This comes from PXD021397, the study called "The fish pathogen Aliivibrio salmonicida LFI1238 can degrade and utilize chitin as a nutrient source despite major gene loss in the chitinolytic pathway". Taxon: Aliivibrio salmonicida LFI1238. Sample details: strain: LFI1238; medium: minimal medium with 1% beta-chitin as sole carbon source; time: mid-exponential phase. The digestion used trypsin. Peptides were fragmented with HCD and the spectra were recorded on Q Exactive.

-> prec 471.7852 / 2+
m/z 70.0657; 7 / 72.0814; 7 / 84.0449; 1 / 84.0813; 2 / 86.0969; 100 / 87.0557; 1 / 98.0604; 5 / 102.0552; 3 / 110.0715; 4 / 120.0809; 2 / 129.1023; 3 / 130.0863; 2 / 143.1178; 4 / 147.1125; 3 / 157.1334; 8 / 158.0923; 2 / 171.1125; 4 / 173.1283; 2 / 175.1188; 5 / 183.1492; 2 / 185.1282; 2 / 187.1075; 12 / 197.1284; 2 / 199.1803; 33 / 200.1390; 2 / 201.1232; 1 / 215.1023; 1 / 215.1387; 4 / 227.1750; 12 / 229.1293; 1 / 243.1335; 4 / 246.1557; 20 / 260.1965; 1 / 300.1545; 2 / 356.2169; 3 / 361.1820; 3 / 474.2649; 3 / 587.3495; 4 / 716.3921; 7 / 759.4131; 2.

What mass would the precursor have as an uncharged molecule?
941.556 Da, i.e. (m/z − 1.00728) × 2.

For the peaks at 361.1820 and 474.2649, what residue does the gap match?
Peak-to-peak difference 113.0829; matches leucine or isoleucine (L/I), residue mass 113.0841.

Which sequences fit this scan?
LLELIDAR, very strong

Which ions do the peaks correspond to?
84.0449 (Imm-E-H2O), 86.0969 (Imm-L/I), 102.0552 (Imm-E), 158.0923 (y1-NH3+), 175.1188 (y1+), 199.1803 (a2+), 215.1387 (internal LE-CO), 227.1750 (b2+), 229.1293 (y2-NH3+), 243.1335 (internal LE), 246.1557 (y2+), 300.1545 (internal IDA), 356.2169 (b3+), 361.1820 (y3+), 474.2649 (y4+), 587.3495 (y5+), 716.3921 (y6+)

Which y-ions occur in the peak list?
y1, y2, y3, y4, y5 and y6.